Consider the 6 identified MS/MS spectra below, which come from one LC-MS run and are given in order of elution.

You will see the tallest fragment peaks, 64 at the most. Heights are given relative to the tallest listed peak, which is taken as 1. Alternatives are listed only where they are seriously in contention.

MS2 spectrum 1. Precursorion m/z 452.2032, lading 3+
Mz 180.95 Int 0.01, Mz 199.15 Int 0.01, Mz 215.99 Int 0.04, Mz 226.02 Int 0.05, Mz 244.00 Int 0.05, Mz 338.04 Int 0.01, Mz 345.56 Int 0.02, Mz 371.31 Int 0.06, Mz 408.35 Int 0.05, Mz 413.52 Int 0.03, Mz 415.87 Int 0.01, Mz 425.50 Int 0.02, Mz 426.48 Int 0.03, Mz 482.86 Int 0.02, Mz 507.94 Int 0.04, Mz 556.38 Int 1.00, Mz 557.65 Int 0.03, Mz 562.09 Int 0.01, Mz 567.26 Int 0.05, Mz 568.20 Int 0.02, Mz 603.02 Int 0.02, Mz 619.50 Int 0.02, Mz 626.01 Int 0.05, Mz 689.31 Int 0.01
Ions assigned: 215.99 = a(2) | 226.02 = b(2)-H2O | 244.00 = b(2) | 371.31 = y(10)^3 | 507.94 = y(9)^2 | 556.38 = y(10)^2 | 689.31 = y(6)
Potential peptides:
1. NEPGMHPHVHAE (0.90)
Precursor mass error: -0.5 ppm | Neutral mass: 1353.588 Da

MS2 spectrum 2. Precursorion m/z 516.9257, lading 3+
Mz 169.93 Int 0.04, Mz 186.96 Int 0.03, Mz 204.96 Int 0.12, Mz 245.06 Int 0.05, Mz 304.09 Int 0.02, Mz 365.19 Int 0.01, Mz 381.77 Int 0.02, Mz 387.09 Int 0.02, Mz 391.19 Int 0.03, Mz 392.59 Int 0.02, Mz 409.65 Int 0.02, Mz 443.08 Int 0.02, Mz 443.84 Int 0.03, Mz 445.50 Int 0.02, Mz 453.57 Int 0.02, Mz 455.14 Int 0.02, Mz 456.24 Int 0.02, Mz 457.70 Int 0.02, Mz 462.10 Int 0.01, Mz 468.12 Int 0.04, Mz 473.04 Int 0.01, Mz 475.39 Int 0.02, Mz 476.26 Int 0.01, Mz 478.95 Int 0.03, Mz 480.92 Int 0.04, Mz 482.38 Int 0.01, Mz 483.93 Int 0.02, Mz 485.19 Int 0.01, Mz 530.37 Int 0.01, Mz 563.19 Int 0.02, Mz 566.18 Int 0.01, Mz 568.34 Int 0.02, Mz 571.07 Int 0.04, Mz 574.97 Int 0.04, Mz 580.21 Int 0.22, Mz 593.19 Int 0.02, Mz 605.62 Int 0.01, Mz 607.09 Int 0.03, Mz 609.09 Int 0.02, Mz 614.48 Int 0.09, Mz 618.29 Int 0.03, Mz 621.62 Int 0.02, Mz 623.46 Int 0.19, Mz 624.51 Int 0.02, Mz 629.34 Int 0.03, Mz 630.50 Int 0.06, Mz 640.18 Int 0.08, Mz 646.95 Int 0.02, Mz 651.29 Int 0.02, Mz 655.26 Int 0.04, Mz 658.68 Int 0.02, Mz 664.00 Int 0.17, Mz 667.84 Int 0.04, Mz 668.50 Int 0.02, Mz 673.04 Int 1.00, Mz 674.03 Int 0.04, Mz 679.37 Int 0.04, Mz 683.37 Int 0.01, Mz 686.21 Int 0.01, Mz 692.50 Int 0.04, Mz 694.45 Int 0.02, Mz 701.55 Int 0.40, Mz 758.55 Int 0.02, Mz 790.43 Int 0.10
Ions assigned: 204.96 = y(2) | 391.19 = y(4) | 478.95 = b(10)^2 | 580.21 = b(12)^2 | 614.48 = b(7) or b(13)-H2O^2 | 623.46 = b(13)^2 | 646.95 = y(13)^2 | 664.00 = b(14)-H2O^2 | 673.04 = b(14)^2 | 701.55 = b(15)^2
Potential peptides:
1. AGKNSGVDARTTSVGE (0.99)
Precursor mass error: +0.8 ppm | Neutral mass: 1547.755 Da

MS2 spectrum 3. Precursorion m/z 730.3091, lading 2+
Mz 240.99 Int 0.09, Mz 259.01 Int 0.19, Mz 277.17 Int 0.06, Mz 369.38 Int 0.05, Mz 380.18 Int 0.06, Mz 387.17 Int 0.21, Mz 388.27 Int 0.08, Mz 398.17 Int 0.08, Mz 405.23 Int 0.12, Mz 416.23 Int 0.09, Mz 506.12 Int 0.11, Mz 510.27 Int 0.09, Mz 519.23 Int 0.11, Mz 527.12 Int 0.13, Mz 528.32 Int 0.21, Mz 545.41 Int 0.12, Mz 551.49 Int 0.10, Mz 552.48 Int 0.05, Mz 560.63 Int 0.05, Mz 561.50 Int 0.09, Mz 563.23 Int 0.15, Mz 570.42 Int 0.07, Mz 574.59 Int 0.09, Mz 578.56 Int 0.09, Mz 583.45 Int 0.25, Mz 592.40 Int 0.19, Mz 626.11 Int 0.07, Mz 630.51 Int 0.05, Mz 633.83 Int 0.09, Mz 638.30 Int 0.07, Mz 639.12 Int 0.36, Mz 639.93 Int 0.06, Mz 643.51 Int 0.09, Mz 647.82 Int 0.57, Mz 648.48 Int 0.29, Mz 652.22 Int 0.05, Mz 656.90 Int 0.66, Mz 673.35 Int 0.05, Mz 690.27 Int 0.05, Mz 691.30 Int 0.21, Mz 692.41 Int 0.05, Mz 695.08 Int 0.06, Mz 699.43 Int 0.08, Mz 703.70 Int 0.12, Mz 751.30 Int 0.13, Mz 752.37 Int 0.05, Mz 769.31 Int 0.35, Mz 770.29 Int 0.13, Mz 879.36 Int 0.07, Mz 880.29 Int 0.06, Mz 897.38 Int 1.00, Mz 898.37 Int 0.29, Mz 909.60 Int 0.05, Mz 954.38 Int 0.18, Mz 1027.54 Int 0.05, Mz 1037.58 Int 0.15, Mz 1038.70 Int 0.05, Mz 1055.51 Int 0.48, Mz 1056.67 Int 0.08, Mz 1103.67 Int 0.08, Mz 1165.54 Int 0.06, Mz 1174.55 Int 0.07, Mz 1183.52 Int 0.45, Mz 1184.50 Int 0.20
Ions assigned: 259.01 = y(2)-H2O | 277.17 = y(2) | 387.17 = y(3)-H2O | 388.27 = y(3)-H2O M+1 | 405.23 = y(3) | 506.12 = y(4) | 528.32 = b(11)^2 | 563.23 = y(5) | 592.40 = b(12)^2 | 638.30 = b(7) | 652.22 = y(12)^2 | 656.90 = b(13)^2 | 673.35 = y(6)-H2O | 691.30 = y(6) | 692.41 = y(6) M+1 | 751.30 = b(8)-H2O | 752.37 = b(8)-H2O M+1 | 769.31 = b(8) | 770.29 = b(8) M+1 | 879.36 = b(9)-H2O | 897.38 = b(9) | 898.37 = b(9) M+1 | 954.38 = b(10) | 1027.54 = a(11) | 1055.51 = b(11) | 1056.67 = b(11) M+1 | 1165.54 = b(12)-H2O | 1174.55 = y(11) | 1183.52 = b(12) | 1184.50 = b(12) M+1
Potential peptides:
1. GVEAGHSMQGTQEE (0.99)
Precursor mass error: -0.6 ppm | Neutral mass: 1458.604 Da

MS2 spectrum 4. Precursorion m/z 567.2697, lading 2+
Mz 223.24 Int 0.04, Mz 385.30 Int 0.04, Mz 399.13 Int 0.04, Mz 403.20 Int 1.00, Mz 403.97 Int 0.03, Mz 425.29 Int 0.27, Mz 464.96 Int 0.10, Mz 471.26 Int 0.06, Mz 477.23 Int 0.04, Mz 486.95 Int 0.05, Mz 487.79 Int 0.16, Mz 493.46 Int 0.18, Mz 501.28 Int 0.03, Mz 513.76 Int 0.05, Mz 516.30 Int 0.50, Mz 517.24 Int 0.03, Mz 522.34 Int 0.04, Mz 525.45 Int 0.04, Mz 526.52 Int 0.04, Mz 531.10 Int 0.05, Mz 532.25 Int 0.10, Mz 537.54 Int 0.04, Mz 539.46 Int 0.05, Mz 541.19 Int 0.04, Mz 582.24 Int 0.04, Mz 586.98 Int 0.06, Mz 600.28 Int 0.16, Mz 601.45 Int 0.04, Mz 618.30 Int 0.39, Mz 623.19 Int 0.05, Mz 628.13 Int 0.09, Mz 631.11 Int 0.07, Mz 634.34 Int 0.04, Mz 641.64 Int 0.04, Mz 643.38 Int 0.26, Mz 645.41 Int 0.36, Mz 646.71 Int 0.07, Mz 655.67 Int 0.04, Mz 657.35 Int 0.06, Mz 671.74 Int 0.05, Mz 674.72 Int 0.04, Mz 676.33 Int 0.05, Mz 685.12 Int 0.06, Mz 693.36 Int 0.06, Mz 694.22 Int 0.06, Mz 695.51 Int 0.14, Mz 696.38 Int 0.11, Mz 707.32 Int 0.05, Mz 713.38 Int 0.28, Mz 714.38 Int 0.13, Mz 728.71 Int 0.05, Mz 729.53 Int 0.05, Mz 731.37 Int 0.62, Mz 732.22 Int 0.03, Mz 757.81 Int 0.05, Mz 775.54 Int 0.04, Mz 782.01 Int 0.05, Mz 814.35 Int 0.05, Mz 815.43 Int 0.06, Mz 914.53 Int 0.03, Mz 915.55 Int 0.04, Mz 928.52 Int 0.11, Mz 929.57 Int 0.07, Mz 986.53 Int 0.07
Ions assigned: 403.20 = y(4) | 471.26 = b(5)-H2O | 516.30 = y(5) | 517.24 = y(5) M+1 | 600.28 = b(6)-H2O | 601.45 = b(6)-H2O M+1 | 618.30 = b(6) | 645.41 = y(6) | 713.38 = b(7)-H2O | 731.37 = b(7) | 732.22 = b(7) M+1 | 986.53 = b(10)
Potential peptides:
1. SLSSNEIPSAE (0.99)
Precursor mass error: +0.0 ppm | Neutral mass: 1132.525 Da

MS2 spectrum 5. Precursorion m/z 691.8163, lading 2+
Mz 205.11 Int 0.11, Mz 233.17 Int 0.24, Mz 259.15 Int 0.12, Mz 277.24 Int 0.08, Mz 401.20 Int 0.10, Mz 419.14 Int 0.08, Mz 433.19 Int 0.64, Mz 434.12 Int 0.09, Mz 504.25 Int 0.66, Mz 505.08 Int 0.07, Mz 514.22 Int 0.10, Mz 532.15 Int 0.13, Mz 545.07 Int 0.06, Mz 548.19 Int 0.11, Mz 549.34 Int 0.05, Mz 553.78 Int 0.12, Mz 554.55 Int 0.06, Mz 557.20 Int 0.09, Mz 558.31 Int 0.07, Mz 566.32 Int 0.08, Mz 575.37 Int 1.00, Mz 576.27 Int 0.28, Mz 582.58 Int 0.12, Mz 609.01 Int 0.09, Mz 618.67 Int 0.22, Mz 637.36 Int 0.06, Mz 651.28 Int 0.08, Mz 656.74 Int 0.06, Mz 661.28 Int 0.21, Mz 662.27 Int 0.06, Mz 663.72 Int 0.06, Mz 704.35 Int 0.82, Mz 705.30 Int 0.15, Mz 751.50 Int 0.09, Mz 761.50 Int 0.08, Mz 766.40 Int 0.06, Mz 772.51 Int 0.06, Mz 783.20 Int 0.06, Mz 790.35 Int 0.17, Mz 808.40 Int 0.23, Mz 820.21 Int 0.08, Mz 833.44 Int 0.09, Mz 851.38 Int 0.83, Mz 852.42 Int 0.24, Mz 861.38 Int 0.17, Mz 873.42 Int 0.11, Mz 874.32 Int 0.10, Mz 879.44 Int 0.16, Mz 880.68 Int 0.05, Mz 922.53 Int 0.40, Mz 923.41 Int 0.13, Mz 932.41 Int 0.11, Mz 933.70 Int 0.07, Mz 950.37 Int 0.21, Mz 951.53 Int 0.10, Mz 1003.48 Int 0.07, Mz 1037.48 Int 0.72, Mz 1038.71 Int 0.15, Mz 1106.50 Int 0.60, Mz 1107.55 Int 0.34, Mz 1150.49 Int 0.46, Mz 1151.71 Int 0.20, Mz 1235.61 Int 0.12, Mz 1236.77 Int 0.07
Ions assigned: 205.11 = a(2) | 233.17 = b(2) | 259.15 = y(2)-H2O | 277.24 = y(2) | 433.19 = y(3) | 434.12 = y(3) M+1 | 504.25 = y(4) | 505.08 = y(4) M+1 | 514.22 = b(5)-H2O | 532.15 = b(5) | 553.78 = b(10)^2 | 557.20 = y(5)-H2O | 575.37 = y(5) | 576.27 = y(5) M+1 | 651.28 = a(6) | 661.28 = b(6)-H2O | 662.27 = b(6)-H2O M+1 | 704.35 = y(6) | 705.30 = y(6) M+1 | 790.35 = b(7)-H2O | 808.40 = b(7) | 833.44 = y(7)-H2O | 851.38 = y(7) | 852.42 = y(7) M+1 | 861.38 = b(8)-H2O | 879.44 = b(8) | 922.53 = y(8) | 923.41 = y(8) M+1 | 932.41 = b(9)-H2O | 950.37 = b(9) | 951.53 = b(9) M+1 | 1037.48 = y(9) | 1106.50 = b(10) | 1107.55 = b(10) M+1 | 1150.49 = y(10) | 1235.61 = b(11) | 1236.77 = b(11) M+1
Potential peptides:
1. TMIDAFEAAREE (0.99)
Precursor mass error: -0.2 ppm | Neutral mass: 1381.618 Da

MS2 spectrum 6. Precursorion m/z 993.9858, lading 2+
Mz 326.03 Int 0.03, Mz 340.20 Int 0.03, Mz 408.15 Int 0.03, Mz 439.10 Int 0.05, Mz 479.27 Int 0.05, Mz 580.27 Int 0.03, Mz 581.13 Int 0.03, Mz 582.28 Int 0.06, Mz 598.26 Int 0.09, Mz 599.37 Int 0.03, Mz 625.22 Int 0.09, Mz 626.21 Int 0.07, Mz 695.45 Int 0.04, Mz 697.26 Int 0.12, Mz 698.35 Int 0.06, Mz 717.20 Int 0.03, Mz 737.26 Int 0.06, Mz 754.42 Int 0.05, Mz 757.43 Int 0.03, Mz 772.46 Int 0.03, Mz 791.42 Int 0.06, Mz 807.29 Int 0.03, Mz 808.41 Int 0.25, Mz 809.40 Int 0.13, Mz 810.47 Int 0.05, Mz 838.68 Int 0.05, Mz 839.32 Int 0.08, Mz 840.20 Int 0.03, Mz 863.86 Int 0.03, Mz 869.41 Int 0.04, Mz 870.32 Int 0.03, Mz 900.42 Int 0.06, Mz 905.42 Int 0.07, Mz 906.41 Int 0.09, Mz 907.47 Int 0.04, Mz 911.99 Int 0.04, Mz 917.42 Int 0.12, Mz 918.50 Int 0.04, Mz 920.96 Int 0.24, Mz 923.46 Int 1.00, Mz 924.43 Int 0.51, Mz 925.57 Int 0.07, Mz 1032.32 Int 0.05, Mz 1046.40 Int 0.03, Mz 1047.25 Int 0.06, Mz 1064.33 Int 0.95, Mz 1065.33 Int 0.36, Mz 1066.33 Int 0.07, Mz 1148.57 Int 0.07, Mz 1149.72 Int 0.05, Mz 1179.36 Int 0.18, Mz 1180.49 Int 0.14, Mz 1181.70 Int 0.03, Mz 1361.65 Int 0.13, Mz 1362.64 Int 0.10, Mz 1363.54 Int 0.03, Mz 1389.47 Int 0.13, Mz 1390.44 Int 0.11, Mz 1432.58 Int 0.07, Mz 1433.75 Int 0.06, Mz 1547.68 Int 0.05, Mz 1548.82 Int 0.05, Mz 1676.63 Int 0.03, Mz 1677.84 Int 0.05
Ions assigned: 580.27 = b(5)-H2O | 598.26 = b(5) | 599.37 = b(5) M+1 | 695.45 = b(6) | 791.42 = b(7)-NH3 | 808.41 = b(7) | 809.40 = b(7) M+1 | 839.32 = y(7) | 840.20 = y(7) M+1 | 905.42 = b(8)-H2O | 906.41 = b(8)-NH3 | 907.47 = b(8)-NH3 M+1 | 923.46 = b(8) | 924.43 = b(8) M+1 | 1046.40 = y(9)-H2O | 1047.25 = y(9)-NH3 | 1064.33 = y(9) | 1065.33 = y(9) M+1 | 1148.57 = b(10) | 1149.72 = b(10) M+1 | 1179.36 = y(10) | 1180.49 = y(10) M+1 | 1361.65 = b(12) | 1362.64 = b(12) M+1 | 1389.47 = y(12) | 1390.44 = y(12) M+1 | 1432.58 = b(13) | 1433.75 = b(13) M+1 | 1547.68 = b(14) | 1548.82 = b(14) M+1 | 1676.63 = b(15)
Potential peptides:
1. LLKENPIDPQNVADEYE (0.99)
Precursor mass error: -0.6 ppm | Neutral mass: 1985.957 Da

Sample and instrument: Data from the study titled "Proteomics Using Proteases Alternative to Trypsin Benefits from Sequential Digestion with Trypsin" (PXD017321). The sample comes from Schizosaccharomyces pombe OY26. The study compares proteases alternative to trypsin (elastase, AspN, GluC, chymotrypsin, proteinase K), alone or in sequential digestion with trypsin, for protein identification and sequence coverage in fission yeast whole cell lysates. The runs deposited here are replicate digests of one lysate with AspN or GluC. Sample details: strain: oy26; material: whole cell lysate; extract: in-gel digest with GluC. Enzyme: Glu-C. These are CID spectra acquired on LTQ Orbitrap Elite. Expect fragment mass errors of up to 0.5 m/z.